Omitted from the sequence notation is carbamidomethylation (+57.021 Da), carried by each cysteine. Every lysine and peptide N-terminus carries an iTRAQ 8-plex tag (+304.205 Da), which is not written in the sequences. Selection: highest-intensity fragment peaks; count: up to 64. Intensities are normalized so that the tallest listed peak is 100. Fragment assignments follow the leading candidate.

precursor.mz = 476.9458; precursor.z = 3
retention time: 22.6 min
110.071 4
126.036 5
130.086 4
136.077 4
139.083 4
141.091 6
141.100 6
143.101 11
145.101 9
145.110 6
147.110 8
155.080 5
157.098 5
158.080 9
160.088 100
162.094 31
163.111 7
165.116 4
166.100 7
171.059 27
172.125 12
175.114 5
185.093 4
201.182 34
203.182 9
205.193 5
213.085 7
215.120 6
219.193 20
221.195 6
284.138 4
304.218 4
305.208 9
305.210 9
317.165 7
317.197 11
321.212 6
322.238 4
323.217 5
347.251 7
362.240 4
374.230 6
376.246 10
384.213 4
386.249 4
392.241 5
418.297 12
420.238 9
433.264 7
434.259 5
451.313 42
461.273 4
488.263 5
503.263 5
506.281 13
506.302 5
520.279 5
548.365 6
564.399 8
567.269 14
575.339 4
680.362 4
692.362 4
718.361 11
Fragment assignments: 451.313 y_1 +K, 564.399 y_2 +L, 392.241 b_1 +S, 506.281 b_2 +N, 718.361 b_4 +PD, 575.339 a_3, 305.210 tag ion
Call: SNPDFLK
How sure: moderate, 80%
Lower-ranked matches: none in contention
Observed mass: 1427.816 Da

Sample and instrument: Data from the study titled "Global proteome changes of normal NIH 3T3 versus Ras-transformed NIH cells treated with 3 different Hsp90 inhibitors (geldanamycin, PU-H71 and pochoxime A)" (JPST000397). The sample is from Mus musculus. Sample conditions: material: cultured fibroblast cells; time: 24 h treatment; medium: DMEM with 10% fetal bovine serum; mixed in run: normal NIH-3T3 and Ras-transformed NIH-3T3 cells treated with vehicle (DMSO), geldanamycin, PU-H71 or pochoxime A. The peptides result from digestion with trypsin. The peptides were measured on TripleTOF 5600.